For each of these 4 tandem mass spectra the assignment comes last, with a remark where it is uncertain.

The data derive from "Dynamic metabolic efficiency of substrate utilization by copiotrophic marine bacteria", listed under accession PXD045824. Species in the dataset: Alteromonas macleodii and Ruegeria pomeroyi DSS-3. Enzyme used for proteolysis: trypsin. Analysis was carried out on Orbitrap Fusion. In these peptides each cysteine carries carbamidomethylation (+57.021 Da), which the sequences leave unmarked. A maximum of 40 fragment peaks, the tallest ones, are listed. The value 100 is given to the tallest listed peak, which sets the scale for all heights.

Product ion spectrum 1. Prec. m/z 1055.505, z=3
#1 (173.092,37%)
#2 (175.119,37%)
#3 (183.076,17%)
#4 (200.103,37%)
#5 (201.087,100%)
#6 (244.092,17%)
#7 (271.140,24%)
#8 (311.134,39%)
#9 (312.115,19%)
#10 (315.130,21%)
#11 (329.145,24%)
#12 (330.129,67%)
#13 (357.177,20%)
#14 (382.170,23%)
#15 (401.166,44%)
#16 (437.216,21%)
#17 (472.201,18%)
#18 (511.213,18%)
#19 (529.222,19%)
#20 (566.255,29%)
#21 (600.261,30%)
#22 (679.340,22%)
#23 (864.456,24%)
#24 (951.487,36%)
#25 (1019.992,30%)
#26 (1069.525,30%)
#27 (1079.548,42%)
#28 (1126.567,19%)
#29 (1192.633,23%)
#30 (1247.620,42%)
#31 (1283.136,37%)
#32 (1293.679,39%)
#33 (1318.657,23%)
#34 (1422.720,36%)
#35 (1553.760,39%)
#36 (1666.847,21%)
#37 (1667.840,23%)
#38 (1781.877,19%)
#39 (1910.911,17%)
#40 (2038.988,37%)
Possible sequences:
1) AEEAQAAGADIVGAEDLMETIQSGKIEFDR	0.99
Ions assigned:
m/z 175.119: y(1)
m/z 437.216: y(3)
m/z 566.255: y(4)
m/z 679.340: y(5)
m/z 864.456: y(7)
m/z 951.487: y(8)
m/z 1079.548: y(9)
m/z 1192.633: y(10)
m/z 1293.679: y(11)
m/z 1422.720: y(12)
m/z 1553.760: y(13)
m/z 1666.847: y(14)
m/z 1781.877: y(15)
m/z 1910.911: y(16)
m/z 2038.988: y(18)
m/z 1019.992: y(18)²⁺
m/z 1069.525: y(19)²⁺
m/z 1247.620: y(23)²⁺
m/z 1283.136: y(24)²⁺
m/z 1318.657: y(25)²⁺
m/z 201.087: b(2)
m/z 330.129: b(3)
m/z 401.166: b(4)
m/z 529.222: b(5)
m/z 600.261: b(6)
m/z 183.076: b(2)-H2O
m/z 312.115: b(3)-H2O
m/z 511.213: b(5)-H2O
m/z 173.092: a(2)
m/z 200.103: int. AQ
m/z 244.092: int. GAD
m/z 271.140: int. AQA
m/z 311.134: int. EAQ-H2O
m/z 315.130: int. AGAD
m/z 329.145: int. EAQ
m/z 357.177: int. GADI
m/z 1667.840: y(14)+i

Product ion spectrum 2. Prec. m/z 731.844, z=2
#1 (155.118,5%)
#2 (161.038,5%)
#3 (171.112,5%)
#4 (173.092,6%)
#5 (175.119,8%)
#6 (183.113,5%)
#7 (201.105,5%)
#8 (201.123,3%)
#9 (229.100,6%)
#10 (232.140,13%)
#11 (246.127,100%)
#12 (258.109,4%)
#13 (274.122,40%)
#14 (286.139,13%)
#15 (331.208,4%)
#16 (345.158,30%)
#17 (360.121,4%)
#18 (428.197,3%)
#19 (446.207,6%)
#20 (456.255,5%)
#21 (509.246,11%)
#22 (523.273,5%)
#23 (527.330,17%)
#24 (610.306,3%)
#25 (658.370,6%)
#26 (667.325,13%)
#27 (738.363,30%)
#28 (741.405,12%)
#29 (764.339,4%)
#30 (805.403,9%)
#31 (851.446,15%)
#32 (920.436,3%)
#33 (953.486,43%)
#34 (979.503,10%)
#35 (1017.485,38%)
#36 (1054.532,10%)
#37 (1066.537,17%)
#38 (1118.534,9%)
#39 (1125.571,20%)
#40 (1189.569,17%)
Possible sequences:
1) CIATPDM(+15.99)MPVVGR	0.95
Ions assigned:
m/z 175.119: y(1)
m/z 232.140: y(2)
m/z 331.208: y(3)
m/z 527.330: y(5)
m/z 658.370: y(6)
m/z 805.403: y(7)
m/z 920.436: y(8)
m/z 1017.485: y(9)
m/z 509.246: y(9)²⁺
m/z 1118.534: y(10)
m/z 1189.569: y(11)
m/z 274.122: b(2)
m/z 345.158: b(3)
m/z 446.207: b(4)
m/z 741.405: y(7)-CH4SO
m/z 953.486: y(9)-CH4SO
m/z 1054.532: y(10)-CH4SO
m/z 1125.571: y(11)-CH4SO
m/z 428.197: b(4)-H2O
m/z 246.127: a(2)
m/z 173.092: int. AT
m/z 201.105: int. MP-CO
m/z 229.100: int. MP
m/z 360.121: int. PDM(+15.99)

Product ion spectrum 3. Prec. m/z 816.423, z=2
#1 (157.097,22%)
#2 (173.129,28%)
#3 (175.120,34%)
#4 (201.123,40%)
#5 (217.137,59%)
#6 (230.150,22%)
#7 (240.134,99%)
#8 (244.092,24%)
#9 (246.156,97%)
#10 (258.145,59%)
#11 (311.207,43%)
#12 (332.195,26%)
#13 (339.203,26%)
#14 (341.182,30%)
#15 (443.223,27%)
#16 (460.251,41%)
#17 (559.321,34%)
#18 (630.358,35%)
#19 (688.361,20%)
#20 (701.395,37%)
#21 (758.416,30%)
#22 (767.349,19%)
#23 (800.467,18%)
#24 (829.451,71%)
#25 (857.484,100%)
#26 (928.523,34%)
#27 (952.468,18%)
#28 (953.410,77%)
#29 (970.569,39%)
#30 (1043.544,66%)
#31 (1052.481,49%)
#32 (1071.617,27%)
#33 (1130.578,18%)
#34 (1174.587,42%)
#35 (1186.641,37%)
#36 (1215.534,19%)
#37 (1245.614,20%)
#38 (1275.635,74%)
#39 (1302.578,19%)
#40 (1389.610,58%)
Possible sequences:
1) VGTVTMDVAQAVQNAK	0.99
Ions assigned:
m/z 332.195: y(3)
m/z 460.251: y(4)
m/z 559.321: y(5)
m/z 630.358: y(6)
m/z 758.416: y(7)
m/z 829.451: y(8)
m/z 928.523: y(9)
m/z 1043.544: y(10)
m/z 1174.587: y(11)
m/z 1275.635: y(12)
m/z 157.097: b(2)
m/z 258.145: b(3)
m/z 201.123: y(2)-NH3
m/z 443.223: y(4)-NH3
m/z 240.134: b(3)-H2O
m/z 339.203: b(4)-H2O
m/z 230.150: a(3)
Probably mixed in: TTNEDTLGVNIIDAR [z=2] - y(1) 175.120, y(2) 246.156, y(6) 701.395, y(7) 800.467, y(8) 857.484, y(9) 970.569, y(10) 1071.617, y(11) 1186.641

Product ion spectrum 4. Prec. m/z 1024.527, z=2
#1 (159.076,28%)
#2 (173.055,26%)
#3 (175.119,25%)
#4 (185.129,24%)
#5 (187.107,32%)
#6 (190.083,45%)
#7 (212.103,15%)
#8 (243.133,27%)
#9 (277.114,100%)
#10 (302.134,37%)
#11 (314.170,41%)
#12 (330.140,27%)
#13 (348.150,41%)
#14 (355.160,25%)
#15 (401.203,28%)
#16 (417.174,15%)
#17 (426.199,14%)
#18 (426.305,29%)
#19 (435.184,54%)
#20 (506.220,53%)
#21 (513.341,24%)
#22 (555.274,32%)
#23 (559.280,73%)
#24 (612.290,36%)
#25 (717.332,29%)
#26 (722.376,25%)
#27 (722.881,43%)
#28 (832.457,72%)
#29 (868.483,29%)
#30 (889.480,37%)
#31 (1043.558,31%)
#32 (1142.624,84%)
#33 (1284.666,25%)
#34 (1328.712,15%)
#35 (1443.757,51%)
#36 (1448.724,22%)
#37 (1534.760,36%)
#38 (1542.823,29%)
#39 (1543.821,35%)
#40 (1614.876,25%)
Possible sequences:
1) KIALSSTMGPGVSVDVASASGN	0.45
2) KIAISSTMGPGVSVDVASASGN	0.45
Ions assigned (best match):
m/z 190.083: y(2)
m/z 277.114: y(3)
m/z 348.150: y(4)
m/z 435.184: y(5)
m/z 506.220: y(6)
m/z 426.305: b(4)
m/z 513.341: b(5)
m/z 832.457: b(8)
m/z 889.480: b(9)
m/z 1043.558: b(11)
m/z 1142.624: b(12)
m/z 1328.712: b(14)
m/z 1443.757: b(15)
m/z 722.376: b(15)²⁺
m/z 1542.823: b(16)
m/z 173.055: y(2)-NH3
m/z 330.140: y(4)-H2O
m/z 417.174: y(5)-H2O
m/z 159.076: int. AS
m/z 185.129: int. IA
m/z 187.107: int. VS
m/z 212.103: int. GPG
m/z 302.134: int. SVD
m/z 314.170: int. VDV
m/z 401.203: int. VSVD
m/z 555.274: int. PGVSVD
m/z 722.881: b(15)²⁺+i
m/z 1543.821: b(16)+i